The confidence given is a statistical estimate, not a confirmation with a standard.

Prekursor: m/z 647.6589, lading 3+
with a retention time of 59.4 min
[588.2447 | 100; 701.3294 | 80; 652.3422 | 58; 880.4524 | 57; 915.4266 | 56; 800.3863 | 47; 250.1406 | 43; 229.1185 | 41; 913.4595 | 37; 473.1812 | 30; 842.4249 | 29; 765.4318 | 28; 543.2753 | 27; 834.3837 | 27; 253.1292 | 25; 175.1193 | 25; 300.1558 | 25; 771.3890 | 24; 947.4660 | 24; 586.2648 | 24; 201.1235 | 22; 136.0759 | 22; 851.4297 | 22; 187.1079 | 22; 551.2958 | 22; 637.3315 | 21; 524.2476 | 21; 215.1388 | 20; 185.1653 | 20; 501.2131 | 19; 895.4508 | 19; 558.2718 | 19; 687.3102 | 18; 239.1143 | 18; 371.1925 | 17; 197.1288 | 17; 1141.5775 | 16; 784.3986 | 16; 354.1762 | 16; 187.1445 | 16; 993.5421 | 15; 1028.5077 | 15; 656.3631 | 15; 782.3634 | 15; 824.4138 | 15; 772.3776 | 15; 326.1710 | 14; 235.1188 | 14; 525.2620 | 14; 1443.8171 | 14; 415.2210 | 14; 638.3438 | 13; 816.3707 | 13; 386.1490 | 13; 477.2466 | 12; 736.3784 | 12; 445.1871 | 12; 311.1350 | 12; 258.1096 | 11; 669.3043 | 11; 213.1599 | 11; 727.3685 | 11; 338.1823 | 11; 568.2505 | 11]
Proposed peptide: LTEAQLDAALDVLSM(+15.99)THP (almost certain)
Chemical formula: C83H137N21O30S | Bonds covered: 14 of 17 | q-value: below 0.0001 | Taxon: Frankia alni | Precursor neutral mass: 1939.955 Da
Peaks accounted for:
185.1653 → int(VL-CO)
187.1445 → a2
197.1288 → b2-H2O
201.1235 → int(LS)
213.1599 → int(VL)
215.1388 → b2
229.1185 → int(LD)
235.1188 → y2-H2O
239.1143 → int(TH)
253.1292 → y2
258.1096 → int(DAA)
300.1558 → int(LDA)
326.1710 → b3-H2O
354.1762 → y3
371.1925 → int(LDAA)
386.1490 → int(M(+15.99)TH)
415.2210 → b4
473.1812 → int(SM(+15.99)TH)
501.2131 → y4
524.2476 → y5-CH4SO
525.2620 → b5-H2O
543.2753 → b5
588.2447 → y5
637.3315 → y6-CH4SO
638.3438 → b6-H2O
656.3631 → b6
701.3294 → y6
771.3890 → b7
824.4138 → b8-H2O
842.4249 → b8
851.4297 → y8-CH4SO
895.4508 → b9-H2O
913.4595 → b9
915.4266 → y8
1028.5077 → y9
1141.5775 → b11
Probable co-eluting peptide: TPQC(+57.02)SLFLLDITNVYR (3+, m/z 647.34): y1 175.1193, y2 338.1823, y4 551.2958, y5 652.3422, b6 687.3102, b7 834.3837, y7 880.4524, b8 947.4660, y8 993.5421

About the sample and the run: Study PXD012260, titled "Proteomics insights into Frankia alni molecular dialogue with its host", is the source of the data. The sample was prepared from Frankia alni ACN14a. Recorded for this sample: strain: ACN14a. Proteolysis was carried out with trypsin. The mass spectrometer was Q Exactive.